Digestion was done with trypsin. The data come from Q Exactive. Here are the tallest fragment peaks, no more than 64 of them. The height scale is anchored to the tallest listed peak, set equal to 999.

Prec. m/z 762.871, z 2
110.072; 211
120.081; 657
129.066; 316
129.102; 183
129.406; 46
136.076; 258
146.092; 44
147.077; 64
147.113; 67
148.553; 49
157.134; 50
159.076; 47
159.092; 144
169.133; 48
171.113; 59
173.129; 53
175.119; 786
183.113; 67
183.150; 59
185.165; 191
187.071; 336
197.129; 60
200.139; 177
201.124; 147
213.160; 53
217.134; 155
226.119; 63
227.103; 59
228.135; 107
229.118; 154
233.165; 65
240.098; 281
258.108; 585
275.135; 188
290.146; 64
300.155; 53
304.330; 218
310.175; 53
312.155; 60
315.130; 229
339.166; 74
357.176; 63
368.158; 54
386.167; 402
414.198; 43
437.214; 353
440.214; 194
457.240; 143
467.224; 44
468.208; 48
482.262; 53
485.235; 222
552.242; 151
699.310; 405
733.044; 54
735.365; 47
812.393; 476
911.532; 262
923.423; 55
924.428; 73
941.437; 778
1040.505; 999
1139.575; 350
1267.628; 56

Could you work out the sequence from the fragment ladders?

The neutral mass is 1523.727 Da for the 2+ precursor at m/z 762.871.

y ions, from the C-terminus, starting at water plus a proton (19.018):
y1 175.119: +156.101 = R
y2 290.146: +115.027 = D
y3 437.214: +147.068 = F
y4 552.242: +115.028 = D
y5 699.310: +147.068 = F
y6 812.393: +113.083 = L/I
y7 941.437: +129.044 = E
y8 1040.505: +99.068 = V
y9 1139.575: +99.070 = V
y10 1267.628: +128.053 = Q
Going from the last y ion to the whole peptide (MH+): 257.11 = tentatively A + W, or E + Q, order unknown

b series, N-terminal end first, starting from the mass of a proton (1.007):
b ion 129.066: +128.059 = tentatively Q, or A + G, order unknown
b ion 258.108: +129.042 = E
b ion 386.167: +128.059 = Q
b ion 485.235: +99.068 = V

These steps get as far as <gap 128.059>EQVVELFDFDR, leaving the gaps open. Mass does not tell L from I, so L stands for either.

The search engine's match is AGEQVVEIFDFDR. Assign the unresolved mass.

128.059 Da is AG, whose residues add up to 128.059.
Total: 1523.726 Da calculated, 1523.727 Da from the precursor.

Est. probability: 0.99
Fragment ions:
120.081 imm F
129.066 b2
159.076 internal GE-CO
175.119 y1
187.071 internal GE
200.139 internal QV-CO
201.124 internal VE-CO
228.135 internal QV
229.118 internal VE
240.098 b3-H2O
258.108 b3
290.146 y2
315.130 internal GEQ
339.166 internal EQV-H2O
357.176 internal EQV
368.158 b4-H2O
386.167 b4
414.198 internal GEQV
437.214 y3
457.240 a5
467.224 b5-H2O
468.208 b5-NH3
485.235 b5
552.242 y4
699.310 y5
812.393 y6
923.423 y7-H2O
941.437 y7
1040.505 y8
1139.575 y9
1267.628 y10